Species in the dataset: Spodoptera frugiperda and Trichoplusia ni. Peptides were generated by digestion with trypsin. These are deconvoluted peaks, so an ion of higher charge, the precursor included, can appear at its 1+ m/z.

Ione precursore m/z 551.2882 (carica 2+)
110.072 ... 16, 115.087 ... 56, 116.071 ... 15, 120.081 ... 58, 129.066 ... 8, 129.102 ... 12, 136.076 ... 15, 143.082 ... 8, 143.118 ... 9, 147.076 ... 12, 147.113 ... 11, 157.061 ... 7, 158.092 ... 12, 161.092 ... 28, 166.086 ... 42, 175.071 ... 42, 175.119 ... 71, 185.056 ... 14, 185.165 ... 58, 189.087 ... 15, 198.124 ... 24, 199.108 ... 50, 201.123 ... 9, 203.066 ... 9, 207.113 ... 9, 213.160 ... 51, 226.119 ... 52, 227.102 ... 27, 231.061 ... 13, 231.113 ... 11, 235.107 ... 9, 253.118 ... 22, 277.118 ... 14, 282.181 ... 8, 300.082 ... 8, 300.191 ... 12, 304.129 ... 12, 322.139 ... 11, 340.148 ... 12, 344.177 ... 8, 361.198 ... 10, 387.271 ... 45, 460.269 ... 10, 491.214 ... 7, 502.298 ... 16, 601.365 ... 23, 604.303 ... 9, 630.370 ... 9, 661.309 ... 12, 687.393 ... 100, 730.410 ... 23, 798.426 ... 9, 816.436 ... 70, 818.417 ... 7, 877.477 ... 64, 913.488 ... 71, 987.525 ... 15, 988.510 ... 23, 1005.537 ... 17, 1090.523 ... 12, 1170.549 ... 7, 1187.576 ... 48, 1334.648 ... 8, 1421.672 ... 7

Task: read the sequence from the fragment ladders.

The precursor sits at m/z 551.2882 with charge 2+, so the neutral mass is 1100.562 Da.

From the C-terminus, the y series, with water plus one proton (19.018) as its origin:
y1 175.119: +156.101 = R
y2 361.198: +186.079 = W
y3 460.269: +99.071 = V
y5 630.370: +170.101 = tentatively A + V, or G + L/I, order unknown
y6 687.393: +57.023 = G
y7 816.436: +129.043 = E
y8 913.488: +97.052 = P
What is left from the last y ion to MH+: 188.08 = tentatively G + M, or S + T, order unknown

Sequence with mass gaps: <188.08>PEG<170.101>VWR.

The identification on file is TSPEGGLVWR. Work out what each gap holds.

188.08: TS, 188.080 by calculation
170.101: GL, 170.106 by calculation
Calculated mass 1100.561 Da; observed 1100.562 Da.

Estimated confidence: 0.99
Peak labels: y1 = 175.119, y2 = 361.198, y3 = 460.269, y5 = 630.370, y6 = 687.393, y7 = 816.436, y8 = 913.488, b2 = 189.087, y1-NH3 = 158.092, y7-H2O = 798.426, a2 = 161.092